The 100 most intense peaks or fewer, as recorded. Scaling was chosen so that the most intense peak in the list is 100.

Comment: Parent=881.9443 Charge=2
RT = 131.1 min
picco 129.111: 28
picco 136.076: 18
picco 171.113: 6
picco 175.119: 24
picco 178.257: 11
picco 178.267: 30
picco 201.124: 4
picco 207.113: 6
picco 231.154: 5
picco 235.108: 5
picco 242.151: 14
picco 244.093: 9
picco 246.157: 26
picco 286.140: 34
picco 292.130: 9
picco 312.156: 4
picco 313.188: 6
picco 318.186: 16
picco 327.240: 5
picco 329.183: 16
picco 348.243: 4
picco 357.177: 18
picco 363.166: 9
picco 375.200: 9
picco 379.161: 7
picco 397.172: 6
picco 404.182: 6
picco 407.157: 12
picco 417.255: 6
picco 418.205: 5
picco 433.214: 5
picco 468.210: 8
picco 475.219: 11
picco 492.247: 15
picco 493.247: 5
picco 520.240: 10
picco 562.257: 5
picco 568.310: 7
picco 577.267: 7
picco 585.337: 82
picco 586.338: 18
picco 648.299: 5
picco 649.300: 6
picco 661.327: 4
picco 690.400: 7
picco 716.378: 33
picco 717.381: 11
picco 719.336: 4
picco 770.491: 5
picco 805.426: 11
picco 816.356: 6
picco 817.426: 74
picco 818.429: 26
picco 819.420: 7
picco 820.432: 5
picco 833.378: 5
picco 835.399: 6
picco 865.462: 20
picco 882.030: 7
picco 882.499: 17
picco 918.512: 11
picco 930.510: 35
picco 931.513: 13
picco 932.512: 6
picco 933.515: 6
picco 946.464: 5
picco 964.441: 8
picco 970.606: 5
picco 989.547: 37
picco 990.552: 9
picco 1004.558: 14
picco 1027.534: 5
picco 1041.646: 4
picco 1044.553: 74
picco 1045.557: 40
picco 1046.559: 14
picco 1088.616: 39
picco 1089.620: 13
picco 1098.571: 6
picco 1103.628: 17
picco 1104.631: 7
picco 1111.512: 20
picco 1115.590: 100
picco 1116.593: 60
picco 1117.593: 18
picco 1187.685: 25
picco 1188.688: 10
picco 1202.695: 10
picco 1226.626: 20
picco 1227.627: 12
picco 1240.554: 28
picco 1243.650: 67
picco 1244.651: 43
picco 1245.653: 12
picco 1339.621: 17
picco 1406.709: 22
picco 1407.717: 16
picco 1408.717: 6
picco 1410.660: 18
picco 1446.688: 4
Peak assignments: y1 (175.119); y2 (246.157); y3 (375.200); y5 (585.337); y6 (716.378); y7 (817.426); y8 (930.510); y9 (1044.553); y10 (1115.590); y11 (1243.650); y12 (1406.709); b2 (171.113); b3 (286.140); b4 (357.177); b5 (520.240); b6 (648.299); b7 (719.336); b8 (833.378); b9 (946.464); y5-17 (568.310); y9-17 (1027.534); y10-17 (1098.571); y11-17 (1226.626); b8-17 (816.356); a4 (329.183); a5 (492.247); internal-AY-28 (207.113); internal-AY (235.108); internal-GDA (244.093); internal-YQ (292.130); internal-AYQ (363.166); internal-GDAY (407.157); imm(Y) (136.076); a5 13C (493.247); y5 13C (586.338); y6 13C (717.381); y7 13C (818.429); y8 13C (931.513); y8 13C2 (932.512); y8 13C3 (933.515); y9 13C (1045.557); y9 13C2 (1046.559); y10 13C (1116.593); y10 13C2 (1117.593); y11-17 13C (1227.627); y11 13C (1244.651); y11 13C2 (1245.653); y12 13C (1407.717); y12 13C2 (1408.717)
Ranked matches:
1. LGDAYQANLTMPIEAR [firm, 99%]
Molecular formula: C76H123N21O25S | Monoisotopic mass: 1761.8720 Da | Mass error: +1.2 ppm | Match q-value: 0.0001 | Taxon: Rhizobium etli | Observed mass: 1761.874 Da | Order not shown by the fragments: L1-G2, P12-I13

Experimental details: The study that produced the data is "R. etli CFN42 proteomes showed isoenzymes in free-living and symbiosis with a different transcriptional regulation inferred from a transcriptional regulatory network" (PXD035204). The analysed material came from Rhizobium etli CFN 42. Experimental condition: strain: CFN42; material: free-living cells; setting: free-living culture; time: 6 h growth; medium: minimal medium with ammonium chloride and succinate. The proteins had been digested by trypsin. The spectra come from LTQ, and fragmentation was by HCD.